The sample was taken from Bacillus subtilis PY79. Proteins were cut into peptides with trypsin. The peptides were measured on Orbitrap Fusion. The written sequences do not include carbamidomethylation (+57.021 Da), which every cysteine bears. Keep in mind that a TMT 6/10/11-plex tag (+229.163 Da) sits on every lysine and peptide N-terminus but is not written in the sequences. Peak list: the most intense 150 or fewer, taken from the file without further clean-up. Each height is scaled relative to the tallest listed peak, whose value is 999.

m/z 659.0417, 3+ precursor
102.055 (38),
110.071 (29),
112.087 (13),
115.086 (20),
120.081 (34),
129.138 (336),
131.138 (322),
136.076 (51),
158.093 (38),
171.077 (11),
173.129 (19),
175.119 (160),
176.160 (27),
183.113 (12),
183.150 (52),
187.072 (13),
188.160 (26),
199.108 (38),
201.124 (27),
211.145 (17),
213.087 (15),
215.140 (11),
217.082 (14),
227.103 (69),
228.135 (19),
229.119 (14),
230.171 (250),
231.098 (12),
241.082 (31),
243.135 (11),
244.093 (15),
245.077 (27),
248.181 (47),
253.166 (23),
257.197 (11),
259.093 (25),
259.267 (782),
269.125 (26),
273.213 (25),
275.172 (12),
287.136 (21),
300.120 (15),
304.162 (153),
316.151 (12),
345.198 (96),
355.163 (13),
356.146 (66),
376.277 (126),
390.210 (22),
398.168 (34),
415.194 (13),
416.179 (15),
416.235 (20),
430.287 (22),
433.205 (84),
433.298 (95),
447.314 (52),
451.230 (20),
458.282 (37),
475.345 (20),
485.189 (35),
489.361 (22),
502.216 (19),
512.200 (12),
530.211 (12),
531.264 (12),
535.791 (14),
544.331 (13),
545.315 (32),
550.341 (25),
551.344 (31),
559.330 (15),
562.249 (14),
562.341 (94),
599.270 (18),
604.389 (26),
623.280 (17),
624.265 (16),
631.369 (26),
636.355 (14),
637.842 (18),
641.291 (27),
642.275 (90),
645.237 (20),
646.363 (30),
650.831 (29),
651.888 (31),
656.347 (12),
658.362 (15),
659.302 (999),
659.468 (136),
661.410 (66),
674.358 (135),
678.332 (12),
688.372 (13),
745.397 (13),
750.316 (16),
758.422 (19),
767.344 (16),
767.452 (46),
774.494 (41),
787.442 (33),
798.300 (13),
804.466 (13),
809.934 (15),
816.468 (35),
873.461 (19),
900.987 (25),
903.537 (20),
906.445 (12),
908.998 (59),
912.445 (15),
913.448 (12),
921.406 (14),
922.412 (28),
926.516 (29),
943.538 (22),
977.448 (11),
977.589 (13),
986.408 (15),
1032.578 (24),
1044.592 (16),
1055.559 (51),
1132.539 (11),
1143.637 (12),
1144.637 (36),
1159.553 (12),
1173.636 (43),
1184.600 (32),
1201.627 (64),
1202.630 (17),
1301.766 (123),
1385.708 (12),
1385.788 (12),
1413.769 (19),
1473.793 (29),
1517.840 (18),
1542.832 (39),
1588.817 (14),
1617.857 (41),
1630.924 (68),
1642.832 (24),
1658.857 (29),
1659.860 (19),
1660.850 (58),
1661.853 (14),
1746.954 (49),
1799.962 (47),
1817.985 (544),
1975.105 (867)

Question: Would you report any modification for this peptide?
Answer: No, nothing to report.

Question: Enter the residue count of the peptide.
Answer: Residue count: 13.

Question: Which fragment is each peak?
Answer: 376.277 y1 +K, 433.298 y2 +G, 562.341 y3 +E, 661.410 y4 +V, 774.494 y5 +L, 903.537 y6 +E, 1032.578 y7 +E, 1301.766 y9 +IR, 1517.840 y11 +SE, 1630.924 y12 +I, 345.198 b1 +D, 458.282 b2 +I, 545.315 b3 +S, 674.358 b4 +E, 787.442 b5 +I, 943.538 b6 +R, 1201.627 b8 +EE, 1542.832 b11 +LVE, 544.331 y3-H2O, 656.347 b4-H2O, 926.516 b6-NH3, 1055.559 b7-NH3, 1184.600 b8-NH3, 430.287 a2, 646.363 a4, 1173.636 a8, 1975.105 precursor, 415.194 int REE, 102.055 immonium E, 112.087 immonium R-NH3, 230.171 tag ion, 129.138 reporter ion, 131.138 reporter ion, 1202.630 b8 isotope

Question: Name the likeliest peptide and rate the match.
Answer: DISEIREELVEGK (confidence 99%)